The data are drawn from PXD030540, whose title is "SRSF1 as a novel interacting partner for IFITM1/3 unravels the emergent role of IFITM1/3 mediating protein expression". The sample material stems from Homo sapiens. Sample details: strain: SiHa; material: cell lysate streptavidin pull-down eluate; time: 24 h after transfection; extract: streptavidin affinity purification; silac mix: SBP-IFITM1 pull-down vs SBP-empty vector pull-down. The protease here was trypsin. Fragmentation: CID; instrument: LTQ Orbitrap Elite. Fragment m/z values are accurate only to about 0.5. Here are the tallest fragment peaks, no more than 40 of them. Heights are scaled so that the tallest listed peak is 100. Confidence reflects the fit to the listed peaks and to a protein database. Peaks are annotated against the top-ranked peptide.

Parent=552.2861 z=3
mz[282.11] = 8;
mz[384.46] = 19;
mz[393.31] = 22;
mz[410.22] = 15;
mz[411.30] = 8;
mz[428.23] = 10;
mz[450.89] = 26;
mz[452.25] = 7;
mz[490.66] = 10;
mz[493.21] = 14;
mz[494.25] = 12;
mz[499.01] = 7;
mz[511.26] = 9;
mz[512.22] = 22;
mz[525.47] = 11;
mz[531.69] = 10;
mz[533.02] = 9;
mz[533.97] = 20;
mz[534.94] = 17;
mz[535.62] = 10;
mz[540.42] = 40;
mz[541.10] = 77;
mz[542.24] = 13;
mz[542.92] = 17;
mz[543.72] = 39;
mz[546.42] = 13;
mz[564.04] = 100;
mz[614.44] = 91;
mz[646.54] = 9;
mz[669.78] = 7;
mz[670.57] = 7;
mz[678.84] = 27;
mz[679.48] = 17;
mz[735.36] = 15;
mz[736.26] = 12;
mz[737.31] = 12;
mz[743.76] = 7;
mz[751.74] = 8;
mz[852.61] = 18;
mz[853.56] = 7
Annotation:
* 564.04 = y(9)++
* 614.44 = y(10)++ or b(11)++
* 678.84 = y(11)++
* 450.89 = y(7)++
* 512.22 = b(5)-NH3
* 393.31 = y(6)++
* 735.36 = y(12)++
* 546.42 = p-H2O+++
* 428.23 = y(3) or b(4)
* 490.66 = y(12)+++ or b(9)-H2O++
* 511.26 = b(5)-H2O
* 282.11 = b(3)-NH3
* 751.74 = b(13)++
* 669.78 = y(11)-H2O++
Candidates:
  QGIETPEDQNDLR[Label:13C(6)]K[Label:13C(6)], very high, 99%
Mods: a heavy SILAC label on R13 and a heavy SILAC label on K14
Chemical formula: C55[13C]12H111N21O27
Calculated mass: 1653.8361 Da
Matched intensity: 46%
Cleavages seen: 6 of 13
Protein match: Splicing factor 1 (SF1, Q15637)
Position in protein: 228-241
Protein's organism: Homo sapiens
Measured neutral mass: 1653.836 Da
Order taken from the database: Q1-G2, E4-T5, P6-E7, Q9-R13